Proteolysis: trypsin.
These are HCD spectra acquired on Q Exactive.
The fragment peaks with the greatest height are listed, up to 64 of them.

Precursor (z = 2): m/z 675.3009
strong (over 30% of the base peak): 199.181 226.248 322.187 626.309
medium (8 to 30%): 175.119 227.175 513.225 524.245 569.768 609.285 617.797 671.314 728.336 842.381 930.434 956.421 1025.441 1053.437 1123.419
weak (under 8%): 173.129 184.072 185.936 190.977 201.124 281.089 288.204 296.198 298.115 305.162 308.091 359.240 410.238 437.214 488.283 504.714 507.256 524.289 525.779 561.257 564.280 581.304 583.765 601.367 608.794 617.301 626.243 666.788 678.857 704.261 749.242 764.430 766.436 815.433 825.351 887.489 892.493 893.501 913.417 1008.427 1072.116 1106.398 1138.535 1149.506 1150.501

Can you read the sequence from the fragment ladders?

The neutral mass of the precursor (m/z 675.3009, 2+) is 1348.587 Da.

We read the y series from the C-terminus, starting from water plus a proton (19.018):
y1 175.119: +156.101 = R
y2 322.187: +147.068 = F
y3 437.214: +115.027 = D
y4 524.245: +87.031 = S
y5 671.314: +147.069 = F
y6 728.336: +57.022 = G
y7 842.381: +114.045 = N
y8 956.421: +114.040 = N
y9 1123.419: +166.998 = S(+79.97)
Delta (MH+ - last y): 226.18 = possibly L/I + L/I

So far the sequence reads <gap 226.18>S(ph)NNGFSDFR, with masses in place of the unread parts.

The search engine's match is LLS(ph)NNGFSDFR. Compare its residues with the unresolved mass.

LL weighs 226.168, for the gap of 226.18.
Whole peptide: calculated 1348.581 Da, measured 1348.587.

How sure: 99%
Ions assigned:
* 175.119 = y1+
* 322.187 = y2+
* 437.214 = y3+
* 524.245 = y4+
* 671.314 = y5+
* 728.336 = y6+
* 842.381 = y7+
* 956.421 = y8+
* 1123.419 = y9+
* 227.175 = b2+
* 305.162 = y2-NH3+
* 825.351 = y7-NH3+
* 1025.441 = y9-H3PO4+
* 1106.398 = y9-NH3+
* 513.225 = y9-H3PO4++
* 1138.535 = y10-H3PO4+
* 569.768 = y10-H3PO4++
* 296.198 = b3-H3PO4+
* 410.238 = b4-H3PO4+
* 581.304 = b6-H3PO4+
* 930.434 = b9-H3PO4+
* 199.181 = a2+
* 626.309 = precursor-H3PO4++
* 666.788 = precursor-NH3++
* 281.089 = int. LS(ph)